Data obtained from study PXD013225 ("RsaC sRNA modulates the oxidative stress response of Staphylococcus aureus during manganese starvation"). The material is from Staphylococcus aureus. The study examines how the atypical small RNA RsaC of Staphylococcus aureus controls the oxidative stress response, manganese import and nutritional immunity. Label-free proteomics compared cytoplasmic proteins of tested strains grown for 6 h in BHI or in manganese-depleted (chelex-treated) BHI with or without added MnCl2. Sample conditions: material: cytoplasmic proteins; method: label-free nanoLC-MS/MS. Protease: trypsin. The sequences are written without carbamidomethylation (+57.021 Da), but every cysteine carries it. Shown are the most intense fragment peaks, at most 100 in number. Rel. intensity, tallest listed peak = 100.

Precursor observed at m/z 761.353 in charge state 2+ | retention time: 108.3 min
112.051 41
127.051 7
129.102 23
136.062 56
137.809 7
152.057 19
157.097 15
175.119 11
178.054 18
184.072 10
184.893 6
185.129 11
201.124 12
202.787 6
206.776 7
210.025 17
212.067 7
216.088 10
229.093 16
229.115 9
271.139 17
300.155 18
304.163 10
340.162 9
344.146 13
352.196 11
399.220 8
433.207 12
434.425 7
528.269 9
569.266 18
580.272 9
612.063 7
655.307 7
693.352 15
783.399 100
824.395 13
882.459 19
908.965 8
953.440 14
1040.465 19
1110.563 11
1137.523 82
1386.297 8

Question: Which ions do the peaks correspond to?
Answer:
  175.119 y1
  304.163 y2
  433.207 y3
  693.352 y5
  824.395 y6
  953.440 y7
  1040.465 y8
  1137.523 y9
  157.097 b2
  271.139 b3
  569.266 b6
  129.102 a2

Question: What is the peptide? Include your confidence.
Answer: GVNNPSEMFLEER, probability 99%

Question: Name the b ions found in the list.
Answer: b2, b3 and b6.

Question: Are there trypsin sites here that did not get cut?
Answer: Missed cleavages: none.

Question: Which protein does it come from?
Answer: DNA repair protein RadA (radA, A0A6G4IW38), residues 272 to 284; the same sequence is also encoded elsewhere (other genes: 2).